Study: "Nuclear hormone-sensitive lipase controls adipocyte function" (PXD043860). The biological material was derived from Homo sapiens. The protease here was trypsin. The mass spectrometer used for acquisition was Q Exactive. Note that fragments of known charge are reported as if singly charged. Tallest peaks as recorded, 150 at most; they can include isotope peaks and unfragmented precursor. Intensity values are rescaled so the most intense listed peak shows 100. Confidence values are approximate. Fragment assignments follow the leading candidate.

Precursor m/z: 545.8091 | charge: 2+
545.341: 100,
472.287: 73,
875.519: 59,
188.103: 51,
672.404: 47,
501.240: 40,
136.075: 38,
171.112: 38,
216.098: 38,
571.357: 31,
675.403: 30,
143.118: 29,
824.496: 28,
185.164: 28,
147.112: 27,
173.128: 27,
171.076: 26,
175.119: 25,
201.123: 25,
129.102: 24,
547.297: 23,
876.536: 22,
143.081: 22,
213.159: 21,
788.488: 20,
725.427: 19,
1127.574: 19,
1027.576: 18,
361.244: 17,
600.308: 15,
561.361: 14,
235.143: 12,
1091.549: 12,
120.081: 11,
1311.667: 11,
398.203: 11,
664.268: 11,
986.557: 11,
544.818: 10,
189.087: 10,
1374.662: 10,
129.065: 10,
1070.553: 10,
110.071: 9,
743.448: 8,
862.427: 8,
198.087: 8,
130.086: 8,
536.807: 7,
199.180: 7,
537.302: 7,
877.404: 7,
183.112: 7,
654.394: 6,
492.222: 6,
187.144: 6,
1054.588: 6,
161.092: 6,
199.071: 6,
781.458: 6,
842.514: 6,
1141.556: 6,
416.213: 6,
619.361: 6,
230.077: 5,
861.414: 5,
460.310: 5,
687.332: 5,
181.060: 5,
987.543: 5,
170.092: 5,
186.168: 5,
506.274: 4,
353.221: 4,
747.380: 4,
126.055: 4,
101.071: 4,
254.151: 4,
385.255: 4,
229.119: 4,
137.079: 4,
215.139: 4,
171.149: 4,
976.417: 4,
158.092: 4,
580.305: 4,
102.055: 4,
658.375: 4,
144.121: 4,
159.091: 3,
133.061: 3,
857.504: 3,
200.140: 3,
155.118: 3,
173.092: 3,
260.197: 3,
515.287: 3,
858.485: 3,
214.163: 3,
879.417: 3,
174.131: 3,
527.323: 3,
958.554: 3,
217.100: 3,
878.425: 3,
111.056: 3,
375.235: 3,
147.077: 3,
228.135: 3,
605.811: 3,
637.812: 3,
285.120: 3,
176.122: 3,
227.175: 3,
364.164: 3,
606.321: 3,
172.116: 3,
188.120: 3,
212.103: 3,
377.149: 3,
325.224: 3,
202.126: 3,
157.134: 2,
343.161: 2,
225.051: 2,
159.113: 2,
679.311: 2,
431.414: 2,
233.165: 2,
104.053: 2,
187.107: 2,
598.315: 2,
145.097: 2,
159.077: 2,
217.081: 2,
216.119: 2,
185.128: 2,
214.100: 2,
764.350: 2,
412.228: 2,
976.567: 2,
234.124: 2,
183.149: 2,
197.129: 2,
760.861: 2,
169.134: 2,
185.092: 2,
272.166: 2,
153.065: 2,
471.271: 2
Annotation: y1 +K (147.112), y2 +L (260.197), y3 +T (361.244), y6 +VSQ (675.403), b2 +TV (201.123), b4 +QS (416.213), b5 +V (515.287), y1-H2O (129.102), y1-NH3 (130.086), y6-NH3 (658.375), b2-H2O (183.112), b4-H2O (398.203), a2 (173.128), prec-H2O^2 (536.807), imm Q (101.071), a2 M+1 (174.131), b2 M+1 (202.126)
What it could be:
1. TVQSVSQTLK (fairly confident)
Modifications: none
Molecular formula: C46H83N13O17
Monoisotopic mass: 1089.6030 Da
Explained intensity: 14%
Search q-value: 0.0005
Organism: Homo sapiens
Order taken from the database: T1-V2, Q3-S4, S6-Q7